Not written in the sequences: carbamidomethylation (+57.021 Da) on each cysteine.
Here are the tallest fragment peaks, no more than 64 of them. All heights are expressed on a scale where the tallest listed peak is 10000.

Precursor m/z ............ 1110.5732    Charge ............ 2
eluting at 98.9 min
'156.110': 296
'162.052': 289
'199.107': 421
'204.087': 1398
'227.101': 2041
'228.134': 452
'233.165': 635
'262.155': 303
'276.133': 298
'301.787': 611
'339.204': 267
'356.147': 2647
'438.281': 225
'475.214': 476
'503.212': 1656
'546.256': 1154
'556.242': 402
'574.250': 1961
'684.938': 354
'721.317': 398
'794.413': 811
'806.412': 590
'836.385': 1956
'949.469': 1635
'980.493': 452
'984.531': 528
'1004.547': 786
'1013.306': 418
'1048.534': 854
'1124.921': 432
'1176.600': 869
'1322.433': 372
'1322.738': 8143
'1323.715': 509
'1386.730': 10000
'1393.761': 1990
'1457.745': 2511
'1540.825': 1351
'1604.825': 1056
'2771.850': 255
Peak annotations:
233.165,a2
503.212,int PEEF
794.413,y14-NH3++
836.385,y7
949.469,y8
980.493,y17++
1048.534,y9
1176.600,y10
1322.738,y12-CH4SO
1386.730,y12
1393.761,y13-CH4SO
1540.825,y14-CH4SO
1604.825,y14
Best match: FLPEEFAPLQVLGEM(+15.99)TLNR
Confidence: 90%
Intensity explained: 61%
Taxon: Sordaria macrospora
Order not fixed by the main ion series: F1-L2, P3-E5, F6-A7, P8-L9, G13-R19

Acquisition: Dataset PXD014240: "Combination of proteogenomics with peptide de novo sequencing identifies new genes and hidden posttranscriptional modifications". The sample was taken from Sordaria macrospora. Sample details: strain: R19027 (wild type); genotype: wild type; genome: PRJNA391581; material: mycelium; time: 7 days; medium: BMM liquid medium; method: trypsin digestion, pH 8. The digest was prepared with trypsin.